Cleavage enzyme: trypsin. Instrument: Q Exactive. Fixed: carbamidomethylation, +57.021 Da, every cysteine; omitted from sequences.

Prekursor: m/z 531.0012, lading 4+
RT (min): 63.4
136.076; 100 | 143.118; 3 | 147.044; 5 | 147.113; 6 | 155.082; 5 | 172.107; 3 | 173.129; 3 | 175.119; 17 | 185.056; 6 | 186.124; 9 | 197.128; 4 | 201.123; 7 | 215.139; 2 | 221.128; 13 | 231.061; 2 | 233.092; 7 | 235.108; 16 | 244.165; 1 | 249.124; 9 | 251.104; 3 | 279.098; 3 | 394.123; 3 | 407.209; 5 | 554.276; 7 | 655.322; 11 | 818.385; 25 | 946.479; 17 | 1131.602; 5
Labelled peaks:
* 136.076 = immonium Y
* 175.119 = y1
* 186.124 = int(GK)
* 221.128 = int(FT-CO)
* 231.061 = int(DD)
* 249.124 = int(FT)
* 251.104 = a2
* 279.098 = b2
* 394.123 = b3
* 407.209 = y3
* 554.276 = y4
* 655.322 = y5
* 818.385 = y6
* 946.479 = y7
* 1131.602 = y9
Ranking:
#1 YDDFTFEAGKKYTFTMR at M+1 (prob. 99%)
Formula: C98H138N22O29S
Matched intensity: 78%
Backbone bonds with an ion: 9 of 16
Order not shown by the fragments: Y1-D2, F4-A8, G9-K10, T15-M16